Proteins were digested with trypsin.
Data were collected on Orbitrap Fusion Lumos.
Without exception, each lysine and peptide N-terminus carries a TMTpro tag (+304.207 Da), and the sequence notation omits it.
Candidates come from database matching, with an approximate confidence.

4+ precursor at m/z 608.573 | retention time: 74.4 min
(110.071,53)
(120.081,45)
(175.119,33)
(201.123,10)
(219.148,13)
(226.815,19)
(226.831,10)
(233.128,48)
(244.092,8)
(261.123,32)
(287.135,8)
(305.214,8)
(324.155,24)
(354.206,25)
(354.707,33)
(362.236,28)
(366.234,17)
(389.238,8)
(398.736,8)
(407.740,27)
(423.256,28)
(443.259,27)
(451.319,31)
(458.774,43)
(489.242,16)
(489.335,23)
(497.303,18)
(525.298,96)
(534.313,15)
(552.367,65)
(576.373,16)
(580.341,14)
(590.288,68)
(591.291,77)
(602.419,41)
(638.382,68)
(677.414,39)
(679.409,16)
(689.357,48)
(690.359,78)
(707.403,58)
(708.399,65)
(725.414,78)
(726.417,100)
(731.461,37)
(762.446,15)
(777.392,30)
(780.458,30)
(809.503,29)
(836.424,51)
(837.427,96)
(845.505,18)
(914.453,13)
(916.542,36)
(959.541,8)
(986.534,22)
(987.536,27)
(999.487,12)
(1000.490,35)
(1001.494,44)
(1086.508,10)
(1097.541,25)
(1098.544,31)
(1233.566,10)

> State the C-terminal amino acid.
R = arginine.

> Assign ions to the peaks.
- y1 +R, 175.12
- y6, 690.36
- y7 +S, 777.39
- y8 +H, 914.45
- y10 +GD, 1086.51
- y11 +F, 1233.57
- b4, 677.41
- b5^2 +H, 407.74
- b6^2 +A, 443.26
- b5-H2O^2, 398.74
- b8-H2O^2, 534.31
- imm. H, 110.07
- imm. F, 120.08
- intact tag, 305.21

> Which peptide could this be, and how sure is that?
TVATHALSIFGDHSDVMAVR
Reliability: confident, 98%
Likely co-fragmented peptide: GYLSPYFVTNAER (3+), giving y4 489.24, b2 525.30, y5 590.29, b3 638.38, y6 689.36, b4 725.41, y7 836.42, y8 999.49